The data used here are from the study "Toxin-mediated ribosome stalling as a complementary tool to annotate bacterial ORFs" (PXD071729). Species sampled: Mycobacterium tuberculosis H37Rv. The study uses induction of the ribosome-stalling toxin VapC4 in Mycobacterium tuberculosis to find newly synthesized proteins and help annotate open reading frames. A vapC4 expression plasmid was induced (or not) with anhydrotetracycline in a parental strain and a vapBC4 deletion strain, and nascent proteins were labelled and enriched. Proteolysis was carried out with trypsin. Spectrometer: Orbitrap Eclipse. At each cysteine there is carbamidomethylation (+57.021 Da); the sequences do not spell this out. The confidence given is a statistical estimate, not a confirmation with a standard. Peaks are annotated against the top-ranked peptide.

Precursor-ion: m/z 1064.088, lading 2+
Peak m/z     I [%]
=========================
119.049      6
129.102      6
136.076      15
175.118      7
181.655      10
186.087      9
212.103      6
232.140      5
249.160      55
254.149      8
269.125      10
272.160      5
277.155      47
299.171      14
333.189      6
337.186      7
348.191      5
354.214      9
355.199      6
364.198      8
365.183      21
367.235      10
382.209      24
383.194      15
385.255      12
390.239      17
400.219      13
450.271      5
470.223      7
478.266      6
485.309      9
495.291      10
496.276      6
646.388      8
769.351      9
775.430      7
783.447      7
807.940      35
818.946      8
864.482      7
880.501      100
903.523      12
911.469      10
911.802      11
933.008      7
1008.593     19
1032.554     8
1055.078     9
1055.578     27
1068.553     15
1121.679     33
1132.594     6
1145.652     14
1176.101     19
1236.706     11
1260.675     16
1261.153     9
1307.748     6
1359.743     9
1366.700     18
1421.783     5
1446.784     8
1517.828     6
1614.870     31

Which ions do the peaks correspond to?
175.12 y1 +R, 232.14 y2 +G, 333.19 y3 +T, 646.39 y6 +TVI, 775.43 y7 +E, 903.52 y8 +K, 1145.65 y10 +LE, 1260.68 y11 +D, 1359.74 y12 +V, 1446.78 y13 +S, 1517.83 y14 +A, 1614.87 y15 +P, 807.94 y15^2, 864.48 y16^2 +L, 186.09 b2 +QG, 299.17 b3 +L, 400.22 b4 +T, 382.21 b4-H2O, 383.19 b4-NH3, 495.29 b5-H2O, 496.28 b5-NH3, 1055.08 parent-H2O^2, 1055.58 parent-NH3^2, 254.15 internal GLT-H2O, 272.16 internal GLT, 355.20 internal PASV, 470.22 internal PASVD

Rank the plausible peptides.
  QGLTLPASVDLEKETVITGR (near certain)
Probably co-isolated: YIIAPNGLSQGDVVESGANADIKPGNNLPLR, 3+, precursor 1064.89. Ions: 277.16 b2, 385.26 y3, 390.24 b3, 783.45 y7, 880.50 y8, 1008.59 y9, 1121.68 y10, 1236.71 y11, 1307.75 y12, 1421.78 y13